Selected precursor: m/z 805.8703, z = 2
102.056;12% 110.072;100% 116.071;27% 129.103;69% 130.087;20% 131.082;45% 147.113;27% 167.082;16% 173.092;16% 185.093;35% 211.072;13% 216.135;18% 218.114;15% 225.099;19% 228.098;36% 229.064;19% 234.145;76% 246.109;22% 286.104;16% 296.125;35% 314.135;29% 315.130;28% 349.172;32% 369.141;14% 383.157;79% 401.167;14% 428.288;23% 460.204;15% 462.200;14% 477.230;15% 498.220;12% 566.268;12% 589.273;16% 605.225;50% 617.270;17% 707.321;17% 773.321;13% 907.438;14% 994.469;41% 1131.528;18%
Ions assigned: imm(E) (102.056), imm(H) (110.072), y_1-H2O+ (129.103), y_1-NH3+ (130.087), a_1+ (131.082), y_1+ (147.113), y_2-H2O+ (216.135), a_2+ (218.114), int(HS) (225.099), b_2-H2O+ (228.098), y_2+ (234.145), b_2+ (246.109), b_3-H2O+ (315.130), y_3+ (349.172), y_4-NH3+ (460.204), b_4-H2O+ (462.200), y_4+ (477.230), y_10++ (566.268), a_5+ (589.273), b_5+ (617.270), y_6+ (707.321), b_7-H2O+ (773.321), y_8+ (907.438), y_9+ (994.469), y_10+ (1131.528)
Candidate sequences:
- [Carbamidomethyl]-TSSFHSSLTEQDSK [75%]
- other [25%]
Precursor neutral mass: 1609.726 Da

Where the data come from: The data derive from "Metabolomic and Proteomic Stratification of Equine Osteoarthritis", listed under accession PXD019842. The sample is from Equus caballus. Proteolytic enzyme: trypsin. MS instrument: Q Exactive.